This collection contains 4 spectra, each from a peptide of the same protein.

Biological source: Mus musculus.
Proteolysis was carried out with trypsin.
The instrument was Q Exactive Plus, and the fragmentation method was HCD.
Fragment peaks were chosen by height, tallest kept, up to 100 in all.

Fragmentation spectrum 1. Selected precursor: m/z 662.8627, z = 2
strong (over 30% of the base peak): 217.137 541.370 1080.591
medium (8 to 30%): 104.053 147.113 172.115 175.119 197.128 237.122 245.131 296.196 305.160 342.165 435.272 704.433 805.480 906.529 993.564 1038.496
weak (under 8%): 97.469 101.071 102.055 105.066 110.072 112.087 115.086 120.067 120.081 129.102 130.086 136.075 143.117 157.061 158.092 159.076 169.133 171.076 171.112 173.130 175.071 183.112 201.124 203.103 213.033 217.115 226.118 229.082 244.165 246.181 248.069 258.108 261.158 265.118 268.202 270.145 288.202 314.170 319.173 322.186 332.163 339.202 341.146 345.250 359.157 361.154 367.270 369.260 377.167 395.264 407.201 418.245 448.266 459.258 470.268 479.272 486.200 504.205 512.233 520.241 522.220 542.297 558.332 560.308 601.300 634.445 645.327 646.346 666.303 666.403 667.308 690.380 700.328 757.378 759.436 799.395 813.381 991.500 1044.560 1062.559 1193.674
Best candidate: MLSSTTYPVVVK
P(correct): 0.99
Ion assignments: 104.053 immonium M; 129.102 y(1)-H2O; 130.086 y(1)-NH3; 136.075 immonium Y; 147.113 y(1); 157.061 int. SS-H2O; 169.133 int. PV-CO; 173.130 int. LS-CO; 175.071 int. SS; 183.112 int. LS-H2O; 197.128 int. PV; 201.124 int. LS; 203.103 int. TT; 217.137 a(2); 237.122 int. TY-CO; 245.131 b(2); 246.181 y(2); 265.118 int. TY; 296.196 int. PVV; 332.163 b(3); 345.250 y(3); 377.167 int. SSTT; 395.264 int. PVVV; 459.258 int. YPVV; 520.241 b(5); 541.370 y(5); 704.433 y(6); 805.480 y(7); 906.529 y(8); 993.564 y(9); 1080.591 y(10); 1193.674 y(11)

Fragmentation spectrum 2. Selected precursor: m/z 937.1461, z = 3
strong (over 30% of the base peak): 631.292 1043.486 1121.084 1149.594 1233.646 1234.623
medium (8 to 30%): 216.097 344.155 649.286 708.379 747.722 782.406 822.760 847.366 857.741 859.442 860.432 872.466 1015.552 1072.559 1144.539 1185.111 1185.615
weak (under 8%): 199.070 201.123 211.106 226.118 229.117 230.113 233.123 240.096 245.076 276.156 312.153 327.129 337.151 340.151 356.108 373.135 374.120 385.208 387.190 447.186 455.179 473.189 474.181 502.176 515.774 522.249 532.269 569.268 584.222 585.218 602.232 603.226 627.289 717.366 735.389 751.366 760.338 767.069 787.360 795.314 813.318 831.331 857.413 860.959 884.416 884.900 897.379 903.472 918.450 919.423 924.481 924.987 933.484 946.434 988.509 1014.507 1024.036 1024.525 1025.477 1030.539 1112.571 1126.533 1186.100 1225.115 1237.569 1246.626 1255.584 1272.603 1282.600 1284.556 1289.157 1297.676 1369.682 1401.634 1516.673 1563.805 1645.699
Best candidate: SQQPAGPPAQQRPPPQGGPPQPGPGPQR
P(correct): 0.99
Ion assignments: 199.070 b(2)-NH3; 216.097 b(2); 226.118 int. PAG; 327.129 b(3)-NH3; 344.155 b(3); 515.774 y(10)^2+; 569.268 b(6); 649.286 b(7)-NH3; 708.379 y(7); 782.406 y(16)^2+; 822.760 y(25)^3+; 924.481 y(18)^2+; 924.987 y(18)^2+ 13C; 933.484 y(9); 988.509 y(19)^2+; 1024.036 y(20)^2+; 1030.539 y(10); 1072.559 y(21)^2+; 1112.571 y(22)-NH3^2+; 1121.084 y(22)^2+; 1149.594 y(23)^2+; 1185.111 y(24)^2+; 1185.615 y(24)^2+ 13C; 1225.115 y(25)-NH3^2+; 1233.646 y(25)^2+; 1246.626 b(12); 1289.157 y(26)-NH3^2+; 1297.676 y(26)^2+; 1369.682 y(14); 1563.805 y(16)

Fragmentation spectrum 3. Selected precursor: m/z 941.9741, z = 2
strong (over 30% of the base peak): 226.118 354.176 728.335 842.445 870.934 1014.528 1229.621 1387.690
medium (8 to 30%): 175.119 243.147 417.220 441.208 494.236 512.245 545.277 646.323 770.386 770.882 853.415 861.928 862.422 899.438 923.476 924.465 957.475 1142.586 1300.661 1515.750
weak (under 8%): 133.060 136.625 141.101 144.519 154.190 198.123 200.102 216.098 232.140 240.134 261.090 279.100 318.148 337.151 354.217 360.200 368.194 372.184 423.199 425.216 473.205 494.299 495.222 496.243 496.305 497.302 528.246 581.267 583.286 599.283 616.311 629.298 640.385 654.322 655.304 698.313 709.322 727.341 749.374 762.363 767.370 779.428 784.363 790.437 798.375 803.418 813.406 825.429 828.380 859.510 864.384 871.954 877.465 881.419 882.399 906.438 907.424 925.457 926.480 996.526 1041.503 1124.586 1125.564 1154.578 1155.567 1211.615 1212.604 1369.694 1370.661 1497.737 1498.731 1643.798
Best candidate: AAPQQSASQATPVTQGQGR
P(correct): 0.99
Ion assignments: 175.119 y(1); 198.123 int. PQ-CO; 200.102 int. QA; 216.098 int. QS; 226.118 int. PQ; 232.140 y(2); 240.134 b(3); 354.176 int. PQQ; 360.200 y(3); 368.194 b(4); 417.220 y(4); 425.216 int. APQQ; 441.208 int. PQQS; 496.243 b(5); 512.245 int. PQQSA; 528.246 y(5)-NH3; 545.277 y(5); 583.286 b(6); 629.298 y(6)-NH3; 646.323 y(6); 654.322 b(7); 749.374 y(15)-H2O^2+; 813.406 y(16)-H2O^2+; 825.429 y(8)-NH3; 842.445 y(8); 861.928 y(17)-H2O^2+; 862.422 y(17)-NH3^2+; 870.934 y(17)^2+; 906.438 y(18)^2+; 926.480 y(9)-NH3; 996.526 y(10)-H2O; 1014.528 y(10); 1041.503 b(11); 1124.586 y(11)-H2O; 1125.564 y(11)-NH3; 1142.586 y(11); 1211.615 y(12)-H2O; 1212.604 y(12)-NH3; 1229.621 y(12); 1300.661 y(13); 1369.694 y(14)-H2O; 1370.661 y(14)-NH3; 1387.690 y(14); 1497.737 y(15)-H2O; 1498.731 y(15)-NH3; 1515.750 y(15); 1643.798 y(16)

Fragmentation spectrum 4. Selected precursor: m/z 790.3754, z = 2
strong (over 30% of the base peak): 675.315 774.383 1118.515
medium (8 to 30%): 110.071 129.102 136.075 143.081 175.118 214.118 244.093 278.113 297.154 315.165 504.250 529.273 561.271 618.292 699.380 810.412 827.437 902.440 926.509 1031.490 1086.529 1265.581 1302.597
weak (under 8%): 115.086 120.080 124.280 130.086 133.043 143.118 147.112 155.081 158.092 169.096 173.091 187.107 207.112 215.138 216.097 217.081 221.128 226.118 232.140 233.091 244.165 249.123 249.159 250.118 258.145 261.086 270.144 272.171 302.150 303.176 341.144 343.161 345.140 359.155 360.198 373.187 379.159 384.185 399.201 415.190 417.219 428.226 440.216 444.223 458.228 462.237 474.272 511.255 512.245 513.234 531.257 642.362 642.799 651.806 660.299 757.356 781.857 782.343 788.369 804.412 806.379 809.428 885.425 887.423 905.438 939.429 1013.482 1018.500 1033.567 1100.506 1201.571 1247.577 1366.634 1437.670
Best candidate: AAATFSEQVGGGSGGAGR
P(correct): 0.99
Ion assignments: 115.086 a(2); 120.080 immonium F; 143.081 b(2); 155.081 int. AT-H2O; 158.092 y(1)-NH3; 173.091 int. AT; 175.118 y(1); 214.118 b(3); 217.081 int. SE; 221.128 int. TF-CO; 232.140 y(2); 249.123 int. TF; 297.154 b(4)-H2O; 303.176 y(3); 315.165 b(4); 345.140 int. SEQ; 360.198 y(4); 417.219 y(5); 444.223 b(5)-H2O; 462.237 b(5); 504.250 y(6); 531.257 b(6)-H2O; 561.271 y(7); 618.292 y(8); 660.299 b(7)-H2O; 675.315 y(9); 757.356 y(10)-NH3; 774.383 y(10); 781.857 prec-NH3^2+; 887.423 b(9)-H2O; 902.440 y(11); 905.438 b(9); 1013.482 y(12)-H2O; 1031.490 y(12); 1100.506 y(13)-H2O; 1118.515 y(13); 1247.577 y(14)-H2O; 1265.581 y(14); 1366.634 y(15); 1437.670 y(16)

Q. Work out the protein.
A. Synapsin-1 (Syn1, O88935).

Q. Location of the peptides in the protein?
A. AAATFSEQVGGGSGGAGR (91-108), MLSSTTYPVVVK (258-269), SQQPAGPPAQQRPPPQGGPPQPGPGPQR (449-476), AAPQQSASQATPVTQGQGR (513-531).

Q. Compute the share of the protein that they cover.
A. Sequence coverage is 11% (77 of 706 residues).